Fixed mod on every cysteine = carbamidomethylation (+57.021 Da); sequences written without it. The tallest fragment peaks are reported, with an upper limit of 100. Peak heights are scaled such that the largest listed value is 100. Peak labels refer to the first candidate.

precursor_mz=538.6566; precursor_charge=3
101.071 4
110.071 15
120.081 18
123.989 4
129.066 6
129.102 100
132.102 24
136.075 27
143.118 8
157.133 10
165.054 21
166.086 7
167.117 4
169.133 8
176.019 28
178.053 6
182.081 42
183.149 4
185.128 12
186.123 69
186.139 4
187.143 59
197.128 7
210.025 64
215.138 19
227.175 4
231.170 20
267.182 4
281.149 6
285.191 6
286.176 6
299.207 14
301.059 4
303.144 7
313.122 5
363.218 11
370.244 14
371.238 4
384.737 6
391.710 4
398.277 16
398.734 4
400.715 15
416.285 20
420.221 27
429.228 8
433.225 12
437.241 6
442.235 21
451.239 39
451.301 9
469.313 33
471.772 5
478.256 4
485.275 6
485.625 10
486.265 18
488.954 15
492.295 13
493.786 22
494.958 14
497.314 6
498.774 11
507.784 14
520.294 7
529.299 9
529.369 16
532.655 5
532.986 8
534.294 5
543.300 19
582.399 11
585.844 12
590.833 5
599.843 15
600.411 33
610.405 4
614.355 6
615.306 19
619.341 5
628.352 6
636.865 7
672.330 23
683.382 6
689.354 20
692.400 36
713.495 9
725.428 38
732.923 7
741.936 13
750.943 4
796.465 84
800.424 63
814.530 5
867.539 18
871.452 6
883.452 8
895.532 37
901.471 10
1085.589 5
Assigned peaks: y1 132.102 | internal IA-28 157.133 | internal IA 185.128 | b3(2+) 186.123 | a2 187.143 | b2-18 197.128 | b2 215.138 | y2 231.170 | internal GKV 285.191 | internal TIA 286.176 | internal IGK 299.207 | internal AIGK 370.244 | b3 371.238 | b7-18(2+) 391.710 | y4-18 398.277 | b7(2+) 400.715 | y4 416.285 | b8-18(2+) 442.235 | b8(2+) 451.239 | b4 486.265 | b9-18(2+) 498.774 | b9(2+) 507.784 | y5 529.369 | parent-18(3+) 532.655 | parent-17(3+) 532.986 | b10-18(2+) 534.294 | b10(2+) 543.300 | b11-18(2+) 590.833 | b11(2+) 599.843 | y6 600.411 | b5 615.306 | b12-18(2+) 619.341 | b12(2+) 628.352 | b6 672.330 | b13(2+) 692.400 | y7 713.495 | b14-18(2+) 732.923 | b14(2+) 741.936 | b7 800.424 | y8 814.530 | b8 901.471 | b10 1085.589
Best candidate: TLRDEGKTIAIGKVL
Posterior probability: 99%
PTMs: none | Calculated mass: 1612.9512 Da | Bond coverage: 13 of 14 | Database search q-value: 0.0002 | Observed mass: 1612.948 Da | Order not shown by the fragments: T1-L2

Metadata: Taxon: Homo sapiens. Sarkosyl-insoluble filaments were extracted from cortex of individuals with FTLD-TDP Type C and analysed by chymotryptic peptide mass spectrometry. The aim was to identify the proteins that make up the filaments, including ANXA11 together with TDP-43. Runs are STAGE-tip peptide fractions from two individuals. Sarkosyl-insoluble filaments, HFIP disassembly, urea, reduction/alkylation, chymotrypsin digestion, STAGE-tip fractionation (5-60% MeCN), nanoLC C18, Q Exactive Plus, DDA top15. Sample conditions: material: prefrontal cortex, sarkosyl-insoluble filament extract; clinical group: FTLD-TDP type C; extract: sarkosyl-insoluble, chymotrypsin digest; fraction: 4. Peptides were produced with chymotrypsin as the protease. MS instrument: Q Exactive Plus | fragmentation: HCD.